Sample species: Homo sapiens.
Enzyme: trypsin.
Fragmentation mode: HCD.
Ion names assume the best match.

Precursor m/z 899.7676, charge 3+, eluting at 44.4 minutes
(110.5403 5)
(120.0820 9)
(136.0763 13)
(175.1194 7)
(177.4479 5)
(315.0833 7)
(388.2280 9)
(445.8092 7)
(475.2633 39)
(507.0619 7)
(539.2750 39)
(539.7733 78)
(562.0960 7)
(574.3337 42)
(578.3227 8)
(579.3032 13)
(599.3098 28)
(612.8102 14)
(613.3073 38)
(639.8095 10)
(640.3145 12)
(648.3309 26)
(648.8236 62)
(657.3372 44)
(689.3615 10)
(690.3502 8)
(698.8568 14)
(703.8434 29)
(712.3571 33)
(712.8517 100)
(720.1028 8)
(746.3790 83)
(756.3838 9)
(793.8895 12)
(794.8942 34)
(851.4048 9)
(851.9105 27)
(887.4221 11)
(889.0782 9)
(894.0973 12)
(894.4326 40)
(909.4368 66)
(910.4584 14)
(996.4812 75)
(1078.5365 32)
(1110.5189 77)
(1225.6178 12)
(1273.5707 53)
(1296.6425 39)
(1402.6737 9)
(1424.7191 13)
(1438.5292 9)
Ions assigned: 175.1194 = y1 | 388.2280 = y4 | 475.2633 = y5 | 574.3337 = y6 | 689.3615 = y7 | 746.3790 = y8 | 909.4368 = y9 | 996.4812 = y10 | 1110.5189 = y11 | 1273.5707 = y12 | 579.3032 = b5 | 1078.5365 = b10 | 539.7733 = b10++ | 1225.6178 = b11 | 613.3073 = b11++ | 1296.6425 = b12 | 648.8236 = b12++ | 1424.7191 = b13 | 712.8517 = b13++ | 851.4048 = b15++ | 639.8095 = b12-H2O++ | 640.3145 = b12-NH3++ | 703.8434 = b13-H2O++ | 894.0973 = prec-NH3+++ | 120.0820 = imm F | 136.0763 = imm Y
First choice: N[+0.9840]GLHRPVSTDFAQYNSYGDVSGGVR
Certainty: 95%
Competing matches: none
Theoretical neutral mass: 2696.2579 Da
Taxon: Homo sapiens